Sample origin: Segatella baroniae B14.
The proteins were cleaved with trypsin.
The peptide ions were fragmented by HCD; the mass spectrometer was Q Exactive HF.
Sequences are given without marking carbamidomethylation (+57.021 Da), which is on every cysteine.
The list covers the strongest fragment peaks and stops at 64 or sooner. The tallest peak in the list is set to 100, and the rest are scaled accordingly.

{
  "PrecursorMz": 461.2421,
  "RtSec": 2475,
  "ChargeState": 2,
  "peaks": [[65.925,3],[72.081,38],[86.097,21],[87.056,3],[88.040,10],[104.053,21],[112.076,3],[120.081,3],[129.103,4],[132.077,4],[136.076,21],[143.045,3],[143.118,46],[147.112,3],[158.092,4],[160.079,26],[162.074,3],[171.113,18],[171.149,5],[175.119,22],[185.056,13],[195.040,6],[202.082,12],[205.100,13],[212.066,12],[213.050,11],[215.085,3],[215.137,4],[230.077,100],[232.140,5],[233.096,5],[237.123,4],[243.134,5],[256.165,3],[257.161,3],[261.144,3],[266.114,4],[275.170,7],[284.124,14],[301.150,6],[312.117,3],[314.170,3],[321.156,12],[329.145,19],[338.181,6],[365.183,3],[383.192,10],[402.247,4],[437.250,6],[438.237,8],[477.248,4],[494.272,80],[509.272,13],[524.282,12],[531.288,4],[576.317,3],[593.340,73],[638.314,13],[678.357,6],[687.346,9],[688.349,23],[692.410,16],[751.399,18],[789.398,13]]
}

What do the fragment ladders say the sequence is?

Taking the precursor at m/z 461.2421 with its charge of 2+, we get a neutral mass of 920.470 Da.

y series (read from the C-terminus; start 19.018, water plus a proton):
y1 175.119: +156.101 = R
y2 338.181: +163.062 = Y
y3 437.250: +99.069 = V
y4 494.272: +57.022 = G
y5 593.340: +99.068 = V
y6 692.410: +99.070 = V
Between the last y ion and the whole peptide (MH+): 229.07 = tentatively D + N, order unknown

b-ion ladder, read starting at the N-terminus, from a single proton (1.007):
b2 230.077: +229.070 = tentatively D + N, order unknown
b3 329.145: +99.068 = V

Putting the steps together: {229.070}VVGVYR. This is not a full sequence.

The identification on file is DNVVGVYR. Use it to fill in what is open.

229.070: DN, 229.070 by calculation
Whole peptide: calculated 920.472 Da, measured 920.470.

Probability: 99%
Fragment assignments: 175.119 -> y1 | 338.181 -> y2 | 437.250 -> y3 | 494.272 -> y4 | 593.340 -> y5 | 692.410 -> y6 | 230.077 -> b2 | 329.145 -> b3 | 158.092 -> y1-NH3 | 321.156 -> y2-NH3 | 477.248 -> y4-NH3 | 576.317 -> y5-NH3 | 212.066 -> b2-H2O | 213.050 -> b2-NH3 | 312.117 -> b3-NH3 | 88.040 -> a1 | 202.082 -> a2 | 301.150 -> a3 | 256.165 -> VVG internal | 72.081 -> V immonium | 87.056 -> N immonium | 136.076 -> Y immonium